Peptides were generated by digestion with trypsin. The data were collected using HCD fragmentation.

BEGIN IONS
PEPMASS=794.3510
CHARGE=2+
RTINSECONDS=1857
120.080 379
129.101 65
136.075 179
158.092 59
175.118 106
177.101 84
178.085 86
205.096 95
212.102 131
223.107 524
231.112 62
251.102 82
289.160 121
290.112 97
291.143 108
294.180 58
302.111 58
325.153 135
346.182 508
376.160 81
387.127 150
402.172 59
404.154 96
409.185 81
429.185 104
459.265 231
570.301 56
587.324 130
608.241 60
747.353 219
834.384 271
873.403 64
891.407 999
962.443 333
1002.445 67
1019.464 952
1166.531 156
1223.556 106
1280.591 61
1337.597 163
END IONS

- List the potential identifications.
  SYGGGFGAGSC[Carbamidomethyl]QLGGGR
Confidence in the match: secure, 99%
Alternative assignments: nothing close

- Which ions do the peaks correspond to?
  175.118,y(1)
289.160,y(3)
346.182,y(4)
459.265,y(5)
587.324,y(6)
747.353,y(7)
834.384,y(8)
891.407,y(9)
962.443,y(10)
1019.464,y(11)
1166.531,y(12)
1223.556,y(13)
1337.597,y(15)
251.102,b(2)
158.092,y(1)-17
570.301,y(6)-17
409.185,y(8)-17(2+)
873.403,y(9)-18
1002.445,y(11)-17
290.112,b(3)-18
404.154,b(5)-18
608.241,b(7)-18
223.107,a(2)
177.101,int GF-28
205.096,int GF
120.080,immonium F
136.075,immonium Y

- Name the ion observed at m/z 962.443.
  At m/z 962.443: y(10), corresponding to the last 10 residues (AGSCQLGGGR), charge 1+.

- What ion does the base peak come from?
  The ion at m/z 891.407 is y(9), corresponding to the last 9 residues (GSCQLGGGR), charge 1+.